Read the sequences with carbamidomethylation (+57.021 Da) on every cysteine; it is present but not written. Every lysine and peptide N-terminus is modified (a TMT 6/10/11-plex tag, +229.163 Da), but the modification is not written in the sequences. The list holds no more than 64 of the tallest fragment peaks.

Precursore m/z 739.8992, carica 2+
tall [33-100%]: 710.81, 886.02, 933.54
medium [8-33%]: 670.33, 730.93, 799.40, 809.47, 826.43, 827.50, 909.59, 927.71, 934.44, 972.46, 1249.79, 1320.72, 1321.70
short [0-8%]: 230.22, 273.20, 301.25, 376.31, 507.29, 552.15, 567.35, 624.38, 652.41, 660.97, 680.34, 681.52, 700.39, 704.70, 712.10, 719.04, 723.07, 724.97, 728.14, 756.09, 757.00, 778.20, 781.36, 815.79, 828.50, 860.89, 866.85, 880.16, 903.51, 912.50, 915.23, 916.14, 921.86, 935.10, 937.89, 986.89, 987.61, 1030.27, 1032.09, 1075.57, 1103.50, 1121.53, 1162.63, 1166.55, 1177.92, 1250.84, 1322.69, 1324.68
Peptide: SSYLEYMK (strong, 90%)
PTMs: only the fixed ones
Calculated monoisotopic mass: 1477.7892 Da
Protein's organism: Rattus norvegicus
Peptide ends: one end was not made by the enzyme
Peak labels: [(507.29, "y2"), (670.33, "y3"), (799.40, "y4"), (912.50, "y5"), (1162.63, "y7"), (567.35, "b3"), (680.34, "b4"), (809.47, "b5"), (972.46, "b6"), (1103.50, "b7"), (730.93, "parent-H2O++"), (681.52, "b4 isotope")]

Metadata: Sample source (organism): Rattus norvegicus. Recorded for this sample: strain: Han Wistar (RjHan:WI); time: 12 weeks on diet; diet: CDAA and CSAA animals mixed in one TMT plex. Protein digestion was performed with trypsin. The fragmentation method was CID, and the measurements were made on Orbitrap Fusion Lumos. Low-resolution MS/MS; allow 0.5 m/z on fragment masses.